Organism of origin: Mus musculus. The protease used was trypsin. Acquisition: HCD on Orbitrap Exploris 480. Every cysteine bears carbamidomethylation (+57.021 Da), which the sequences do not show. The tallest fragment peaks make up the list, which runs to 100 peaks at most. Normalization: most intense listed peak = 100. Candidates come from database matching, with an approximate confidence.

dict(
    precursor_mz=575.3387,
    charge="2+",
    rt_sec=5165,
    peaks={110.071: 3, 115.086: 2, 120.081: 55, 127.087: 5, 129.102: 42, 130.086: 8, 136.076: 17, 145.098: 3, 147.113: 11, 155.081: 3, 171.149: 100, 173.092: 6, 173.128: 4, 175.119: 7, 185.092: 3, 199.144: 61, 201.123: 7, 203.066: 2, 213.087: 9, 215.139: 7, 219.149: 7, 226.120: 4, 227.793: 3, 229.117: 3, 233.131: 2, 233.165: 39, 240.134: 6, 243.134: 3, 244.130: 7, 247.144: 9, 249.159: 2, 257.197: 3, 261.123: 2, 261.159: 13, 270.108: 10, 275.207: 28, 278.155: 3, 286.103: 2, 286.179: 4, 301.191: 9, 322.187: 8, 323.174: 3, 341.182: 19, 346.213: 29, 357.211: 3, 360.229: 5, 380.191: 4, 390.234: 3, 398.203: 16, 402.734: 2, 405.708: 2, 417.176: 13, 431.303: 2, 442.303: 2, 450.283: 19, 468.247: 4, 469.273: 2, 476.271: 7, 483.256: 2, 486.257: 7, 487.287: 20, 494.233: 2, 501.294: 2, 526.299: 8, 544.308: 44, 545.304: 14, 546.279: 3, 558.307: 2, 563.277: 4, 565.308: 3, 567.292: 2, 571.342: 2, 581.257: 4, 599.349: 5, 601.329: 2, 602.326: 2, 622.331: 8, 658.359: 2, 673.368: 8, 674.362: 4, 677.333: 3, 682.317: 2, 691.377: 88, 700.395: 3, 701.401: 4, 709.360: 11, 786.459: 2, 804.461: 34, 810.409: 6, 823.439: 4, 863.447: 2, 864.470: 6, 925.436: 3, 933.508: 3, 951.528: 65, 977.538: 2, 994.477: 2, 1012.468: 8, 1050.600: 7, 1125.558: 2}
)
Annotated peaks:
  147.113 y1 +K
  275.207 y2 +K
  390.234 y3 +D
  487.287 y4 +P
  544.308 y5 +G
  691.377 y6 +F
  804.461 y7 +I
  402.734 y7^2
  951.528 y8 +F
  476.271 y8^2
  1050.600 y9 +V
  199.144 b2 +VV
  346.213 b3 +F
  129.102 y1-H2O
  130.086 y1-NH3
  257.197 y2-H2O
  469.273 y4-H2O
  526.299 y5-H2O
  673.368 y6-H2O
  171.149 a2
  127.087 GP-CO internal
  155.081 GP internal
  185.092 PD-CO internal
  213.087 PD internal
  219.149 VF-CO internal
  233.165 FI-CO internal
  244.130 DK internal
  247.144 VF internal
  261.159 FI internal
  270.108 GPD internal
  341.182 PDK internal
  360.229 VFI internal
  398.203 GPDK internal
  417.176 FGPD internal
  120.081 F immonium
Rank 1: VVFIFGPDKK
Confidence in the match: very strong, 99%
PTMs: none
Formula: C57H88N12O13
Monoisotopic mass: 1148.6594 Da
Error: +3.0 ppm
Share of listed intensity explained: 74%
Cleavages seen: 9 of 9
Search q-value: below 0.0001
Source protein: Peroxiredoxin-6 (Prdx6, O08709)
Protein positions: 133-142
Species: Mus musculus